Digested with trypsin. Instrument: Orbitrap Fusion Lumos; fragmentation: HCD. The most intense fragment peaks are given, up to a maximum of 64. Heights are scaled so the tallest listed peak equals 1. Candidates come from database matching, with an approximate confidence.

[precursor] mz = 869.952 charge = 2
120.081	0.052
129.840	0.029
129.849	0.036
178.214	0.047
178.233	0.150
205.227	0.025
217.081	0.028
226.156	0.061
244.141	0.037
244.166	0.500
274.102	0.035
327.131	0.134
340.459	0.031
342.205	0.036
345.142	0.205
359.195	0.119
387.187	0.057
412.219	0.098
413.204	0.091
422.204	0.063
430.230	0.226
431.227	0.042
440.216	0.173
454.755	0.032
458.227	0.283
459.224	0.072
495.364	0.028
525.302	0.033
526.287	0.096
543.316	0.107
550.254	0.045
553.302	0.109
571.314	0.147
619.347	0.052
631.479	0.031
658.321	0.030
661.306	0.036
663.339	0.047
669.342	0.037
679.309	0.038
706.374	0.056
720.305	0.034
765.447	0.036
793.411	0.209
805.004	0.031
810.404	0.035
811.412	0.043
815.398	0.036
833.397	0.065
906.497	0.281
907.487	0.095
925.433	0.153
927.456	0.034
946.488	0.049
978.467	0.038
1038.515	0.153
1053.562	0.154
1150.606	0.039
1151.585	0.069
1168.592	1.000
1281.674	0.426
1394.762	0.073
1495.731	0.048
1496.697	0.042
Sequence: AGTDLLN[+0.9840]FLSSFIDPK
Confidence in the match: confident, 99%
Competing matches: none
Matched intensity: 70%
Backbone bonds with an ion: 10 of 15
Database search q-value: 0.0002
Assignments: y(2)+ = 244.166, y(3)+ = 359.195, y(5)+ = 619.347, y(6)+ = 706.374, y(7)+ = 793.411, y(8)+ = 906.497, y(9)+ = 1053.562, y(10)+ = 1168.592, y(11)+ = 1281.674, y(12)+ = 1394.762, b(4)+ = 345.142, b(5)+ = 458.227, b(6)+ = 571.314, b(8)+ = 833.397, b(9)+ = 946.488, b(14)+ = 1495.731, y(2)-H2O+ = 226.156, b(4)-H2O+ = 327.131, b(5)-H2O+ = 440.216, b(6)-H2O+ = 553.302, b(8)-H2O+ = 815.398, a(5)+ = 430.230, a(6)+ = 543.316, TD internal = 217.081, DLL internal = 342.205, GTDL internal = 387.187, imm(F) = 120.081